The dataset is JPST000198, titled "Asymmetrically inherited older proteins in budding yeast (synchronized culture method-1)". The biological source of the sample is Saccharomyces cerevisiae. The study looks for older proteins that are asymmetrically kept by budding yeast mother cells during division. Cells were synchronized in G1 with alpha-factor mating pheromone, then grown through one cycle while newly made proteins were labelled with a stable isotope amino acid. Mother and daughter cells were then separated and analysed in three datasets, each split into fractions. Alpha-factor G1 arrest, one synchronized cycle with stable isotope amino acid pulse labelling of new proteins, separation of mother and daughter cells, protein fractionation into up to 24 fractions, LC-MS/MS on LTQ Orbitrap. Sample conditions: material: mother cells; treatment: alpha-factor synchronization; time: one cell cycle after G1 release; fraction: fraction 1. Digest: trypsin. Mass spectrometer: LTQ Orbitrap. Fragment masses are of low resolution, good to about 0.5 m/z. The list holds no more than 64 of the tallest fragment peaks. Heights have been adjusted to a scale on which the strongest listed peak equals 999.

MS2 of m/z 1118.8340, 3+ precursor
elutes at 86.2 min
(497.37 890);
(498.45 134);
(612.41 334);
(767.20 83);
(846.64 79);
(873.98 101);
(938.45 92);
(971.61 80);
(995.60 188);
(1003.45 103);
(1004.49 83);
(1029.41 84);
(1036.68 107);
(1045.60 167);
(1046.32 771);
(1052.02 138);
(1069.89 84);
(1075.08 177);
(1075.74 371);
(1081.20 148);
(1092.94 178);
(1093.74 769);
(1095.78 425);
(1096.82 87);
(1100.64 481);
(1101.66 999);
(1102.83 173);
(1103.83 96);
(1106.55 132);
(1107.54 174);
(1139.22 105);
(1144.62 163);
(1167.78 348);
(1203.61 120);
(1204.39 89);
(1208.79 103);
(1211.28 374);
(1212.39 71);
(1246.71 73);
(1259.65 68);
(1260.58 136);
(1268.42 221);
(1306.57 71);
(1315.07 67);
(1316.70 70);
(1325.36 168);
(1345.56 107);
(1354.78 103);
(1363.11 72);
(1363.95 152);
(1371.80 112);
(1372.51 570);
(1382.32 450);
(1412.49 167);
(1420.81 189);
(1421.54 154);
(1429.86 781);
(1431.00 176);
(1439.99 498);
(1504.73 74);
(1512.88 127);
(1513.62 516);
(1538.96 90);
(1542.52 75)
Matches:
- NSQFDNNNSGSVTNEDVDTFSHVLDDPQPR[Label:13C(6)] | firm, 99%
Chemical formula: C132[13C]6H206N42O56; Calculated mass: 3353.4764 Da; Intensity explained: 40%; Backbone bonds with an ion: 20 of 29; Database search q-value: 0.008; Source protein: Mannosyl phosphorylinositol ceramide synthase regulatory protein CSG2 (CSG2, P35206)
Peak annotations:
(497.37 890) <?>;
(498.45 134) <?>;
(612.41 334) <?>;
(767.20 83) <y13^2>;
(846.64 79) <y7>;
(873.98 101) <y15^2>;
(938.45 92) <y16^2>;
(971.61 80) <?>;
(995.60 188) <y17^2>;
(1003.45 103) <b9-H2O or y27-H2O^3>;
(1004.49 83) <?>;
(1029.41 84) <?>;
(1036.68 107) <?>;
(1045.60 167) <?>;
(1046.32 771) <y18^2>;
(1052.02 138) <y28^3>;
(1069.89 84) <?>;
(1075.08 177) <?>;
(1075.74 371) <?>;
(1081.20 148) <y29^3>;
(1092.94 178) <?>;
(1093.74 769) <b20^2>;
(1095.78 425) <y19^2>;
(1096.82 87) <?>;
(1100.64 481) <?>;
(1101.66 999) <?>;
(1102.83 173) <?>;
(1103.83 96) <?>;
(1106.55 132) <?>;
(1107.54 174) <?>;
(1139.22 105) <y20^2>;
(1144.62 163) <?>;
(1167.78 348) <y21^2>;
(1203.61 120) <?>;
(1204.39 89) <?>;
(1208.79 103) <?>;
(1211.28 374) <y22^2>;
(1212.39 71) <?>;
(1246.71 73) <?>;
(1259.65 68) <?>;
(1260.58 136) <?>;
(1268.42 221) <y23^2>;
(1306.57 71) <?>;
(1315.07 67) <?>;
(1316.70 70) <y11>;
(1325.36 168) <y24^2>;
(1345.56 107) <?>;
(1354.78 103) <?>;
(1363.11 72) <?>;
(1363.95 152) <?>;
(1371.80 112) <?>;
(1372.51 570) <?>;
(1382.32 450) <y25^2>;
(1412.49 167) <?>;
(1420.81 189) <?>;
(1421.54 154) <?>;
(1429.86 781) <?>;
(1431.00 176) <?>;
(1439.99 498) <y26^2>;
(1504.73 74) <?>;
(1512.88 127) <?>;
(1513.62 516) <y27^2>;
(1538.96 90) <b28^2>;
(1542.52 75) <?>